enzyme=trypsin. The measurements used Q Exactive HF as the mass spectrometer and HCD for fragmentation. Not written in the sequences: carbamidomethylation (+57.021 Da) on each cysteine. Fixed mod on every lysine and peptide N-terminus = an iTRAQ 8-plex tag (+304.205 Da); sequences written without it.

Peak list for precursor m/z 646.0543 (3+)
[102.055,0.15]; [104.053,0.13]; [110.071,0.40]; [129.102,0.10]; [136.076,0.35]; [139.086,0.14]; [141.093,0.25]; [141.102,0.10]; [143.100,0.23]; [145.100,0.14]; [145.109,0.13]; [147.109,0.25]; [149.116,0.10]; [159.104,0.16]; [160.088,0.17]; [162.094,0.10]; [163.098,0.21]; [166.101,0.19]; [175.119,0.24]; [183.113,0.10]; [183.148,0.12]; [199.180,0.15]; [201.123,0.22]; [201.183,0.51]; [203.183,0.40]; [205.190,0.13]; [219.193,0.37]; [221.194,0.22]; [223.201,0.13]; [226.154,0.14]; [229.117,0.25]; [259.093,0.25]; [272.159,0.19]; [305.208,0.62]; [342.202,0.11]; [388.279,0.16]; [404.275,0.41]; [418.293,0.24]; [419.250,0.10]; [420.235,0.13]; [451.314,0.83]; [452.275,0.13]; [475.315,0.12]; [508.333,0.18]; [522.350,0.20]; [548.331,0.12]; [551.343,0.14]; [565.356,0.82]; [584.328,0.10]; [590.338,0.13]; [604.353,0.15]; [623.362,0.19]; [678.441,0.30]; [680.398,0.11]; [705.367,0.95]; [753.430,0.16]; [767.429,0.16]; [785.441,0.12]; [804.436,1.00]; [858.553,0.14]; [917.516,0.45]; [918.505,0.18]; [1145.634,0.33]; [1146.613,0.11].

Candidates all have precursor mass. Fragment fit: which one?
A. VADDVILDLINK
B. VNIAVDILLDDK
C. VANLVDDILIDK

VADDVILDLINK, listed as A. The b and y ions that match come to 10 for A, 2 for B and 3 for C.

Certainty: near certain
Peak annotations: b5 804.436, b4 705.367, y1 451.314, y2 565.356, cleaved tag 305.208, b6 917.516, b1 404.275, b8 1145.634, y3 678.441, b3 590.338, b2 475.315, y2-NH3 548.331, internal-ILD 342.202